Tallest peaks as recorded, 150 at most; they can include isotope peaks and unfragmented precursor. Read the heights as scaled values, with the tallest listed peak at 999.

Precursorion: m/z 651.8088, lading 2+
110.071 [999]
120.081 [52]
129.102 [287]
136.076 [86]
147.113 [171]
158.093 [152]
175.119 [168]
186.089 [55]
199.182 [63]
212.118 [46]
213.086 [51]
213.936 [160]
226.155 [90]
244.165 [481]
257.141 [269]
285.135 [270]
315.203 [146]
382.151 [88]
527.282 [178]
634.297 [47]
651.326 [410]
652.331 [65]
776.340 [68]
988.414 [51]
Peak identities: 147.11: y1; 244.17: y2; 315.20: y3; 527.28: y5; 776.34: b6; 988.41: b8; 129.10: y1-H2O; 226.16: y2-H2O; 120.08: F immonium
Leading candidate: NFDWVNPDAPK 90%
Molecular formula: C60H83N15O18
Bond coverage: 4 of 10
Observed mass: 1301.603 Da

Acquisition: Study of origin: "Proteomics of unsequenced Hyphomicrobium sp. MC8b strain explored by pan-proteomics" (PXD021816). The sample derives from Hyphomicrobium sp. MC8b. Conditions of this sample: strain: MC8b; material: cells; medium: mineral minimal medium; time: exponential phase; genome: PRJEB40967. The peptides result from digestion with trypsin. The mass spectrometer was Q Exactive HF.